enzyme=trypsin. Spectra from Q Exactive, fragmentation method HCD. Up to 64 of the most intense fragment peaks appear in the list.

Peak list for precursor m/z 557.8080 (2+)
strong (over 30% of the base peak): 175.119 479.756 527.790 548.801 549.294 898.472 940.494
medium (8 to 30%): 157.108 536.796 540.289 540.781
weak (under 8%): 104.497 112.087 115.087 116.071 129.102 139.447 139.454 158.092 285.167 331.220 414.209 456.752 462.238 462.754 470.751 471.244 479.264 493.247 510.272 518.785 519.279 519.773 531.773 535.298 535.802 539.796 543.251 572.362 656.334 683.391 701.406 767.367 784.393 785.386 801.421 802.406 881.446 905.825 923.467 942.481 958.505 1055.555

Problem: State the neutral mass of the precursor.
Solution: 1113.601 Da, which is the difference m/z − 1.00728 multiplied by 2.

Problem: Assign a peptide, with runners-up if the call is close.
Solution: RQEELQRR
Match confidence: near certain, 99%

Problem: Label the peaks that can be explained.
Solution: y1 at 175.119, y2 at 331.220, y4 at 572.362, y5 at 701.406, y7 at 958.505, y7++ at 479.756, b2 at 285.167, b3 at 414.209, b4 at 543.251, b5 at 656.334, b6 at 784.393, b7 at 940.494, b7++ at 470.751, y1-H2O at 157.108, y1-NH3 at 158.092, y5-H2O at 683.391, y7-NH3++ at 471.244, b6-NH3 at 767.367, b7-NH3 at 923.467, b7-NH3++ at 462.238, p-H2O++ at 548.801, p-NH3++ at 549.294, imm. R-NH3 at 112.087